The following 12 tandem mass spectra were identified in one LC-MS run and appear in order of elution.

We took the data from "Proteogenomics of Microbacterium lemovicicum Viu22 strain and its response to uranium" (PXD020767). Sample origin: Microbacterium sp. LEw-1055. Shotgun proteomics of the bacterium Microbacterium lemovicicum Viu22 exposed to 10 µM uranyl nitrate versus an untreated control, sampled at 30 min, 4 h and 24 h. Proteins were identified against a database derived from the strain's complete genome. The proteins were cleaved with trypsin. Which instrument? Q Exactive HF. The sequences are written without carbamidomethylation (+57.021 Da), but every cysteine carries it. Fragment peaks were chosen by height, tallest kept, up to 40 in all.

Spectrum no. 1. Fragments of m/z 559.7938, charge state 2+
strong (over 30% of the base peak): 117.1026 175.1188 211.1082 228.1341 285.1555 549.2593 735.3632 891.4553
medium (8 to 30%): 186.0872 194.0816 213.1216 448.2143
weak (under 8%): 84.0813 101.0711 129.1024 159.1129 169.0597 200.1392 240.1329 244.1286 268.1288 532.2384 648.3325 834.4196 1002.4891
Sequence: VQGVSVTGSER (very strong, 99%)
Share of listed intensity explained: 76%; Bonds covered: 7 of 10
Annotation: y1 at 175.1188 | y4 at 448.2143 | y5 at 549.2593 | y6 at 648.3325 | y7 at 735.3632 | y9 at 891.4553 | b2 at 228.1341 | b3 at 285.1555 | y5-NH3 at 532.2384 | y10-NH3 at 1002.4891 | b2-NH3 at 211.1082 | b3-NH3 at 268.1288 | a2 at 200.1392 | internal QG at 186.0872 | internal GVS at 244.1286 | immonium Q at 101.0711

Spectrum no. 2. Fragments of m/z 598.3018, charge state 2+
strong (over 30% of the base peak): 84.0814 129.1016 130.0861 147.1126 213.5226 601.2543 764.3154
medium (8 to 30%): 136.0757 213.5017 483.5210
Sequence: RDDVDYVSVK (strong, 90%)
Share of listed intensity explained: 80%; Bonds covered: 3 of 9
Annotation: y1 at 147.1126 | b5 at 601.2543 | b6 at 764.3154 | y1-H2O at 129.1016 | y1-NH3 at 130.0861 | immonium K-NH3 at 84.0814 | immonium Y at 136.0757

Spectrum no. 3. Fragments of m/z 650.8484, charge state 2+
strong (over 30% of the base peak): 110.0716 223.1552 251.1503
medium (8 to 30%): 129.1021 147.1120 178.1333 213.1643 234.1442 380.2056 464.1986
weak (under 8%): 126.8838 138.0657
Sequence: HIFVQLVDDSK (strong, 90%)
Share of listed intensity explained: 86%; Bonds covered: 4 of 10
Annotation: y1 at 147.1120 | y2 at 234.1442 | y4 at 464.1986 | b2 at 251.1503 | y1-H2O at 129.1021 | b3-H2O at 380.2056 | a2 at 223.1552 | immonium H at 110.0716

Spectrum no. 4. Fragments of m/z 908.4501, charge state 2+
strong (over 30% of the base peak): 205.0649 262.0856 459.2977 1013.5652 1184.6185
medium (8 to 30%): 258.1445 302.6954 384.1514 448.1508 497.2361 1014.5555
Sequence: M[Oxidation]GGADLAGNPTLQDAIQK (strong, 90%)
Share of listed intensity explained: 86%; Bonds covered: 6 of 17
Annotation: y4 at 459.2977 | y9 at 1013.5652 | y11 at 1184.6185 | b2 at 205.0649 | b3 at 262.0856 | b5 at 448.1508 | y2-NH3 at 258.1445 | b5-CH4SO at 384.1514 | b6-CH4SO at 497.2361

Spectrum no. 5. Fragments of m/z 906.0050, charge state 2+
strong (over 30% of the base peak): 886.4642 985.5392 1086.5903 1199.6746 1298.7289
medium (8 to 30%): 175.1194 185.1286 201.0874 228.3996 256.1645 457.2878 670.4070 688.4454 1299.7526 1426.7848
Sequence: LAAEGAVLTVTDVNPGKR (very strong, 99%)
Share of listed intensity explained: 91%; Bonds covered: 11 of 17
Annotation: y1 at 175.1194 | y4 at 457.2878 | y6 at 670.4070 | y8 at 886.4642 | y9 at 985.5392 | y10 at 1086.5903 | y11 at 1199.6746 | y12 at 1298.7289 | y14 at 1426.7848 | b2 at 185.1286 | b3 at 256.1645 | internal AE at 201.0874

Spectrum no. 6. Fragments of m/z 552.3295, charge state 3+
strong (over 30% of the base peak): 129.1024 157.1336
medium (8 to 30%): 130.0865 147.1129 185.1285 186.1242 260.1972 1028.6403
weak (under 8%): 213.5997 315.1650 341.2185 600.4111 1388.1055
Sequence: ALQEGKVESLNLIIK (strong, 90%)
Share of listed intensity explained: 96%; Bonds covered: 5 of 14
Annotation: y1 at 147.1129 | y2 at 260.1972 | y5 at 600.4111 | y9 at 1028.6403 | b2 at 185.1285 | y1-H2O at 129.1024 | y1-NH3 at 130.0865 | a2 at 157.1336 | internal GK at 186.1242 | internal EGK at 315.1650 | internal LNL at 341.2185

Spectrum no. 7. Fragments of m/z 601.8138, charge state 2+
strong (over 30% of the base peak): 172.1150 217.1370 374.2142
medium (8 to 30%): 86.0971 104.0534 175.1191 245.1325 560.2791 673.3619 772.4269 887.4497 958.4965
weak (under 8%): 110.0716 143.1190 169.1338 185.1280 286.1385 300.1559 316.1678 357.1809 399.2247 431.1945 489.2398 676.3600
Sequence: MIADVLADAGAR (very strong, 99%)
Share of listed intensity explained: 86%; Bonds covered: 8 of 11
Annotation: y1 at 175.1191 | y4 at 374.2142 | y5 at 489.2398 | y6 at 560.2791 | y7 at 673.3619 | y8 at 772.4269 | y9 at 887.4497 | y10 at 958.4965 | b2 at 245.1325 | b3 at 316.1678 | b4 at 431.1945 | a2 at 217.1370 | internal IA at 185.1280 | internal ADV at 286.1385 | internal IAD at 300.1559 | internal IADV at 399.2247 | immonium L/I at 86.0971 | immonium M at 104.0534

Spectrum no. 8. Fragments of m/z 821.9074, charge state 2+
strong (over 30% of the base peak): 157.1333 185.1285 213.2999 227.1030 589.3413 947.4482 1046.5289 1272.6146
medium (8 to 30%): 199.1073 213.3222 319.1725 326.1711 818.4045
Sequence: ALADPEVEGGDFLGPR (strong, 90%)
Share of listed intensity explained: 86%; Bonds covered: 6 of 15
Annotation: y5 at 589.3413 | y8 at 818.4045 | y9 at 947.4482 | y10 at 1046.5289 | y12 at 1272.6146 | b2 at 185.1285 | a2 at 157.1333 | internal PE-CO at 199.1073 | internal PE at 227.1030 | internal PEV at 326.1711

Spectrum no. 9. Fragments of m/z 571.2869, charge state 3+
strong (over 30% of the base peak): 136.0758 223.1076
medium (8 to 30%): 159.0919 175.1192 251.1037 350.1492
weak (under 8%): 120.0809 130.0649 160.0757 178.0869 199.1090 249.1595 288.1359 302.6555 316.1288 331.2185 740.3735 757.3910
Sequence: SYEWYLLPEAERR (strong, 90%)
Share of listed intensity explained: 87%; Bonds covered: 4 of 12
Annotation: y1 at 175.1192 | y2 at 331.2185 | y6 at 757.3910 | b2 at 251.1037 | y6-NH3 at 740.3735 | a2 at 223.1076 | internal EW-CO at 288.1359 | internal EW at 316.1288 | internal WY at 350.1492 | immonium Y at 136.0758 | immonium W at 159.0919

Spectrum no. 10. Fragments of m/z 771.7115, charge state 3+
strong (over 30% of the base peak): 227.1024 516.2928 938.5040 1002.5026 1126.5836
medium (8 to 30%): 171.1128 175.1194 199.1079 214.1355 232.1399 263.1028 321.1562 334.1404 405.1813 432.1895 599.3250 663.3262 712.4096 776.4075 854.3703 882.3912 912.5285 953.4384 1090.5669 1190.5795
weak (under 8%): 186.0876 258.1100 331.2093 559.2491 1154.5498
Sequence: VAGGYTAFDAAVSTPELM[Oxidation]GQVGR (very strong, 99%)
Share of listed intensity explained: 87%; Bonds covered: 11 of 22
Annotation: y1 at 175.1194 | y2 at 232.1399 | y3 at 331.2093 | y5 at 516.2928 | y6 at 663.3262 | y7 at 776.4075 | y9 at 1002.5026 | y11 at 1190.5795 | b2 at 171.1128 | b9 at 882.3912 | b10 at 953.4384 | y6-CH4SO at 599.3250 | y7-CH4SO at 712.4096 | y9-CH4SO at 938.5040 | y11-CH4SO at 1126.5836 | internal GQ at 186.0876 | internal TP at 199.1079 | internal PE at 227.1024 | internal DAA at 258.1100 | internal FD at 263.1028 | internal AFD at 334.1404 | internal M[Oxidation]GQV at 432.1895

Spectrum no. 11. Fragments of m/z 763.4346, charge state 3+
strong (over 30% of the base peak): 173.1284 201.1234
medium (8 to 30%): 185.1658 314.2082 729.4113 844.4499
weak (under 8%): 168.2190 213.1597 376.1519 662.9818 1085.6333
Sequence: TVLVTPYDKSVLKDIEQAIR (strong, 90%)
Share of listed intensity explained: 92%; Bonds covered: 4 of 19
Annotation: y7 at 844.4499 | y9 at 1085.6333 | b2 at 201.1234 | b3 at 314.2082 | a2 at 173.1284 | internal VL-CO at 185.1658 | internal VL at 213.1597 | internal PYD at 376.1519

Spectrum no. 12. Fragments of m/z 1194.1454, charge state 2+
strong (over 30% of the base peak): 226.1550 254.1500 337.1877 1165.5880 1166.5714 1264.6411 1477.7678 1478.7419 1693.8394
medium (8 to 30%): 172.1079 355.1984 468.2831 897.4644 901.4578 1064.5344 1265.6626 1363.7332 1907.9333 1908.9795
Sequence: LLPGVTLSENVVTYEEQILNR (strong, 90%)
Share of listed intensity explained: 63%; Bonds covered: 8 of 20
Annotation: y7 at 901.4578 | y8 at 1064.5344 | y9 at 1165.5880 | y10 at 1264.6411 | y11 at 1363.7332 | y12 at 1477.7678 | y14 at 1693.8394 | y16 at 1907.9333 | internal PGV at 254.1500 | internal PGVT at 355.1984 | internal PGVTL at 468.2831